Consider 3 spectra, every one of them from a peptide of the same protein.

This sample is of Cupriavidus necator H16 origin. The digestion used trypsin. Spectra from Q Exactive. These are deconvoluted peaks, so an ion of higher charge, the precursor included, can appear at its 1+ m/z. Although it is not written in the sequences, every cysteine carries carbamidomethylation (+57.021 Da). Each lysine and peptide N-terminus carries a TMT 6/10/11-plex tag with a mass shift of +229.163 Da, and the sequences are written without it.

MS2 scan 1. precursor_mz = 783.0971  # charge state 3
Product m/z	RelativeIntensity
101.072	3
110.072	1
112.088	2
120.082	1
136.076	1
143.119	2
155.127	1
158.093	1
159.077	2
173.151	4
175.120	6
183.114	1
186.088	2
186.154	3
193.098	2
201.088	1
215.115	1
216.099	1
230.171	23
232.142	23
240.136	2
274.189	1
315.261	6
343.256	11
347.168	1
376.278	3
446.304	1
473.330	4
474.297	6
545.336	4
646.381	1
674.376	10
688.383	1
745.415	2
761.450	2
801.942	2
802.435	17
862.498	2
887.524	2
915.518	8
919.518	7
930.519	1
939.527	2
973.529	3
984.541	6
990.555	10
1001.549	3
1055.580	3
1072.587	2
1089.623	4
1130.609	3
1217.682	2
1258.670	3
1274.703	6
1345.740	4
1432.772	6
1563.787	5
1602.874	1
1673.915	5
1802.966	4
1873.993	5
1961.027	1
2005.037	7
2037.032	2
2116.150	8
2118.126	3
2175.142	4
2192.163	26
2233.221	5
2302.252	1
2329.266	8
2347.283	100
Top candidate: LMAEAGLSAGQVAGTGKDGR
Est. probability: 0.99
Other candidates: none close
Labelled peaks: imm. Q = 101.072; imm. R-17 = 112.088; y1-17 = 158.093; internal-SA = 159.077; y1 = 175.120; internal-GQ = 186.088; internal-AE = 201.088; y2-17 = 215.115; internal-SAG = 216.099; whole tag = 230.171; y2 = 232.142; a1 = 315.261; b1 = 343.256; y3 = 347.168; a2 = 446.304; b2 = 474.297; b3 = 545.336; a4 = 646.381; b4 = 674.376; b5 = 745.415; y5 = 761.450; y15(2+) = 801.942; b6 = 802.435; y6 = 862.498; a7 = 887.524; b7 = 915.518; y7 = 919.518; y8-17 = 973.529; b8-18 = 984.541; y8 = 990.555; b9-18 = 1055.580; y9 = 1089.623; b10 = 1130.609; y10 = 1217.682; b11 = 1258.670; y11 = 1274.703; y12 = 1345.740; y13 = 1432.772; y15 = 1602.874; y16 = 1673.915; y17 = 1802.966; y18 = 1873.993; y19 = 2005.037; b18 = 2116.150; p = 2347.283

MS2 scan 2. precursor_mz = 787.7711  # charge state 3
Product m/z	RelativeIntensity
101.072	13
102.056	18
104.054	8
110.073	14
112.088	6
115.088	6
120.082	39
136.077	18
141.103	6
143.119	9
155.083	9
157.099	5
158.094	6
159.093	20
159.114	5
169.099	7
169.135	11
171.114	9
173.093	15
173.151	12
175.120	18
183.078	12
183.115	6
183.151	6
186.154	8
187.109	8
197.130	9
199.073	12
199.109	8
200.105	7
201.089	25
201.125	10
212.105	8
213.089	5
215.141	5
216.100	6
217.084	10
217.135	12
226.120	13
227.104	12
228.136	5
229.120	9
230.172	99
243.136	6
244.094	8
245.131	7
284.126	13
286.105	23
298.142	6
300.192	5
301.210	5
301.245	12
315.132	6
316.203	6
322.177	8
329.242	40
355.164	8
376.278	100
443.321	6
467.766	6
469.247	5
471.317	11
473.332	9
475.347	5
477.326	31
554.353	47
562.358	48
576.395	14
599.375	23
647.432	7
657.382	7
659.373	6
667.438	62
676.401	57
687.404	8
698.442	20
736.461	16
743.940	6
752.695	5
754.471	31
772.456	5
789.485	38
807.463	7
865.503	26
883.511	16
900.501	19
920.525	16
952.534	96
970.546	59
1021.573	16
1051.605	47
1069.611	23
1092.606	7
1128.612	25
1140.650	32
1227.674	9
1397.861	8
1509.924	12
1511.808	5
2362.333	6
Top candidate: VPQLSESVAEATMLNWK
Est. probability: 0.99
Other candidates: none close
Labelled peaks: imm. Q = 101.072; imm. E = 102.056; imm. M = 104.054; internal-VA-28 = 143.119; internal-AT-18 = 155.083; imm. W = 159.093; internal-SV-28 = 159.114; internal-SV-18 = 169.099; internal-VA = 171.114; internal-AT = 173.093; internal-AE-18 = 183.078; internal-LS-18 = 183.115; internal-SV = 187.109; internal-SE-18 = 199.073; internal-AE = 201.089; internal-LS = 201.125; internal-SE = 217.084; internal-PQ = 226.120; internal-LN = 228.136; whole tag = 230.172; internal-ML = 245.131; a1 = 301.245; b1 = 329.242; y1 = 376.278; b3 = 554.353; y2 = 562.358; y3-17 = 659.373; b4 = 667.438; y3 = 676.401; b5-18 = 736.461; b5 = 754.471; y4-17 = 772.456; y4 = 789.485; b6-18 = 865.503; b6 = 883.511; y5 = 920.525; b7-18 = 952.534; b7 = 970.546; y6 = 1021.573; b8-18 = 1051.605; b8 = 1069.611; y7 = 1092.606; b9 = 1140.650

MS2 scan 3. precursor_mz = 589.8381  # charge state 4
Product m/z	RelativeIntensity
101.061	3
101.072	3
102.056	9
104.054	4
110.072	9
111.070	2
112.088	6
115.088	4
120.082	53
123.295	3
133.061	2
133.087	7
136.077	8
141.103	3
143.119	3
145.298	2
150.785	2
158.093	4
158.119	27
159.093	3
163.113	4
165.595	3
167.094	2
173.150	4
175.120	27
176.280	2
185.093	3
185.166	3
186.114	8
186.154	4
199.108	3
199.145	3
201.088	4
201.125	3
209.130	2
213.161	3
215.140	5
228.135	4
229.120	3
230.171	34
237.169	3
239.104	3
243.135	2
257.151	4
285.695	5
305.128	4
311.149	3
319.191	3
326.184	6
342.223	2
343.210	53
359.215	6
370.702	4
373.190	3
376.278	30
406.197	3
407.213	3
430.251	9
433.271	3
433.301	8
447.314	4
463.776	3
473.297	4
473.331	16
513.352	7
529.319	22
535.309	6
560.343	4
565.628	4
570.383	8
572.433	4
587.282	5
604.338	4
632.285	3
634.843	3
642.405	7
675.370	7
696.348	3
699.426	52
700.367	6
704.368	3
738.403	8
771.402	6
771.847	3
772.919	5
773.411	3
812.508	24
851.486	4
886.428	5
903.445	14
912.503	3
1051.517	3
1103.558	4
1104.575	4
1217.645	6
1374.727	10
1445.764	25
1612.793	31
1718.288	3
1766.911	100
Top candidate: EAVLGLVAMKDALEDPAR
Est. probability: 0.99
Other candidates: none close
Labelled peaks: imm. E = 102.056; imm. M = 104.054; imm. R-17 = 112.088; y1-17 = 158.093; y1 = 175.120; whole tag = 230.171; y3-17 = 326.184; y3 = 343.210; b1 = 359.215; b2 = 430.251; b3 = 529.319; internal-AMK = 560.343; y5 = 587.282; internal-MKD = 604.338; b4 = 642.405; internal-AMKD = 675.370; b5 = 699.426; y6 = 700.367; y7 = 771.402; y12(2+) = 772.919; b6 = 812.508; y8 = 886.428; y10 = 1374.727; y11 = 1445.764

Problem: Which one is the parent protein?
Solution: Dihydrolipoyllysine-residue succinyltransferase component of 2-oxoglutarate dehydrogenase complex (sucB, P52993).

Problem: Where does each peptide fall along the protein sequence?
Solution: VPQLSESVAEATMLNWK (8-24), LMAEAGLSAGQVAGTGKDGR (123-142), EAVLGLVAMKDALEDPAR (394-411).

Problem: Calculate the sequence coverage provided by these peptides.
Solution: In residues: 55 of 416, or 13%.